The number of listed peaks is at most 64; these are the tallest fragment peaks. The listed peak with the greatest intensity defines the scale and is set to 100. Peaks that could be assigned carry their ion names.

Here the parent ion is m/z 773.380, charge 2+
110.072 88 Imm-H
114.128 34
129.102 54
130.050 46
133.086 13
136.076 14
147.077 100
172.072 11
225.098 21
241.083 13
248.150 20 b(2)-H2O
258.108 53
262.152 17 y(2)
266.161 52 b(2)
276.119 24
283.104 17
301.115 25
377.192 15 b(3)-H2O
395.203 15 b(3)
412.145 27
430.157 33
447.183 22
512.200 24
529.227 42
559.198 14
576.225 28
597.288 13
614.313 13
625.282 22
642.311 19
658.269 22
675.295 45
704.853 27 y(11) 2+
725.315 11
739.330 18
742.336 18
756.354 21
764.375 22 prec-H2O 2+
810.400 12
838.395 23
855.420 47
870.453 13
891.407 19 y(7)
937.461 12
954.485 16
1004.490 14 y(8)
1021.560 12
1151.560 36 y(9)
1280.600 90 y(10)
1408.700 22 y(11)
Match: HKEFLEELEESR
How sure: 0.99
PTMs: none
Elemental formula: C67H104N18O24
Theoretical neutral mass: 1544.7471 Da
Explained intensity: 31%
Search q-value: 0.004
Protein match: Spectrin beta chain, erythrocytic (Sptb, P15508)
Neutral mass: 1544.745 Da

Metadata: organism=Mus musculus. Experimental condition: material: brain. Cleaved with trypsin. MS instrument: Q Exactive.